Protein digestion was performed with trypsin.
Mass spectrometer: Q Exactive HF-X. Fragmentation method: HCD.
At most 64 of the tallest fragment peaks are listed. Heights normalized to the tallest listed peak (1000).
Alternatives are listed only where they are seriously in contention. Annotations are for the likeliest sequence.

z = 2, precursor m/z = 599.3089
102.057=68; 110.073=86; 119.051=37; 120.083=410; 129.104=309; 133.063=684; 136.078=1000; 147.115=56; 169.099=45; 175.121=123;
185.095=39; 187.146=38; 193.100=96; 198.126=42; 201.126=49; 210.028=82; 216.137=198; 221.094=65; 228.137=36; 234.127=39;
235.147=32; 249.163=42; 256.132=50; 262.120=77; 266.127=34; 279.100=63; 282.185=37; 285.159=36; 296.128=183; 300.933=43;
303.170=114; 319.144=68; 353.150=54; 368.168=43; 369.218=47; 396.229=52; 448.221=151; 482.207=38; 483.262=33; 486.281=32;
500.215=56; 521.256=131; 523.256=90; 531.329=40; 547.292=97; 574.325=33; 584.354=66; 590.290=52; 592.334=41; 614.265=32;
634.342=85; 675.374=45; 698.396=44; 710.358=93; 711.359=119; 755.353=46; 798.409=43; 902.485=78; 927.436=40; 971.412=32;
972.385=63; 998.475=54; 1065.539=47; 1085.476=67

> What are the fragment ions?
- y1 +N, 133.063
- y2 +Y, 296.128
- y3 +G, 353.150
- y5 +NF, 614.265
- b2 +SK, 216.137
- b3 +S, 303.170
- b6 +PAL, 584.354
- b7 +N, 698.396
- b9 +FG, 902.485
- y2-NH3, 279.100
- y4-H2O, 482.207
- b2-H2O, 198.126
- b3-H2O, 285.159
- int(PA), 169.099
- int(SP), 185.095
- int(GY-CO), 193.100
- int(GY), 221.094
- int(LN), 228.137
- int(NF-CO), 234.127
- int(SPA), 256.132
- int(NF), 262.120
- int(PAL), 282.185
- int(NFG), 319.144
- int(FGY), 368.168
- int(SPAL), 369.218
- int(PALN), 396.229
- immonium F, 120.083
- immonium Y, 136.078

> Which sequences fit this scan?
SKSPALNFGYN (99%)

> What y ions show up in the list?
y1, y2, y3 and y5.

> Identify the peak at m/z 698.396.
The peak at m/z 698.396 is assigned to b7, which represents the first 7 residues (SKSPALN), charge 1+.